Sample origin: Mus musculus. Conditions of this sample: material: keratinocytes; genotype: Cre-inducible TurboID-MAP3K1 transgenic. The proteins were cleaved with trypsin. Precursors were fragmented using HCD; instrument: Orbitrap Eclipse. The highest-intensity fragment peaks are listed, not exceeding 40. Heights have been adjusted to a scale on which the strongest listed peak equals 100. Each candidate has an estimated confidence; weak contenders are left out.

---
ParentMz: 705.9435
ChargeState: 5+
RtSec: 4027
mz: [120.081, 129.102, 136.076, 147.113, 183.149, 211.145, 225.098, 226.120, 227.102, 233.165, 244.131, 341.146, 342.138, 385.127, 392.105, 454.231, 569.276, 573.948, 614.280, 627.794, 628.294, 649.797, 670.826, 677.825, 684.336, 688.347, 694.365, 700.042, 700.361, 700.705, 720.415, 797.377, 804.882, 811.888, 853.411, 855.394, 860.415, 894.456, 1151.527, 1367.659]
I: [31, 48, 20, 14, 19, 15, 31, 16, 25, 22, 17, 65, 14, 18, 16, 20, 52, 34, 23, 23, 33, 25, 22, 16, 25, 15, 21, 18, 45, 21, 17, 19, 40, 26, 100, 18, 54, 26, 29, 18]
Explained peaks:
147.11 → y1 +K
804.88 → y14^2
853.41 → y15^2 +P
569.28 → y15^3
225.10 → b2 +SH
385.13 → b3 +C[+57.0215]
627.79 → b11^2
1367.66 → b12 +I
684.34 → b12^2
797.38 → b14^2 +PE
129.10 → y1-H2O
341.15 → internal PEN
454.23 → internal IPEN
120.08 → immonium F
628.29 → b11^2 M+1
Proposed peptide: SHC[+57.0215]IAEVEK[+14.0157]DAIPENLPPLTADFAEDKDVC[+57.0215]K
P(correct): 0.15
Competing matches: SHC[+57.0215]IAE[+14.0157]VEKDAIPENLPPLTADFAEDKDVC[+57.0215]K [0.10]; SHC[+57.0215]IAEVE[+14.0157]KDAIPENLPPLTADFAEDKDVC[+57.0215]K [0.10]; SHC[+57.0215]IAEVEKD[+14.0157]AIPENLPPLTADFAEDKDVC[+57.0215]K [0.05]
Localization is not certain.